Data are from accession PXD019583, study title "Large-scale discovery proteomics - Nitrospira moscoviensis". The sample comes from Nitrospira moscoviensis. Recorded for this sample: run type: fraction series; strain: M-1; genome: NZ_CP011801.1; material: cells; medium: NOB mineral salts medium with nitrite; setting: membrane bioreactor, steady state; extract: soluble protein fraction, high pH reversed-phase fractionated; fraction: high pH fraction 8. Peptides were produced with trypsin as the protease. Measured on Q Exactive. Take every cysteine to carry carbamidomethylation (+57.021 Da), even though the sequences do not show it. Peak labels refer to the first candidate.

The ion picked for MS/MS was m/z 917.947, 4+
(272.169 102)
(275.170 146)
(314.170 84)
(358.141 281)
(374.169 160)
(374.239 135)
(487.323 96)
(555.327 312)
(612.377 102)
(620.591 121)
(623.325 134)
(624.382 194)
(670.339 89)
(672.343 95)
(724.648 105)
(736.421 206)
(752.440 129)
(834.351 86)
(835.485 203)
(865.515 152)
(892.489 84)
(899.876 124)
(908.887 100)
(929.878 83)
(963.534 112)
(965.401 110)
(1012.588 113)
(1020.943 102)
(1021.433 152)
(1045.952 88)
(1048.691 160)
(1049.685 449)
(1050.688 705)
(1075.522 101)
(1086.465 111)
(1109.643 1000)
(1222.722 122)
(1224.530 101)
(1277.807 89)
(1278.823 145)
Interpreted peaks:
* 275.170 = y3+
* 314.170 = internal AIE
* 358.141 = b3+
* 374.169 = internal PEF
* 374.239 = y4+
* 487.323 = y5+
* 555.327 = y10++
* 623.325 = internal PFLQH
* 624.382 = y6+
* 724.648 = b18+++
* 752.440 = y7+
* 865.515 = y8+
* 929.878 = b15++
* 965.401 = b16++
* 1012.588 = y9+
* 1086.465 = b18++
* 1109.643 = y10+
* 1222.722 = y11+
Candidates, best first:
* MPEFFSEDLCHQAEHAIEFQLPFLQHLVGAK [0.90]
Elemental formula: C168H246N42O47S2
Calculated monoisotopic mass: 3667.7592 Da
Explained intensity: 50%
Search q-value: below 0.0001
Taxon: Nitrospira moscoviensis
Stretches of unproven order: M1-E3, F4-H15, I17-E18, F19-Q20, G29-K31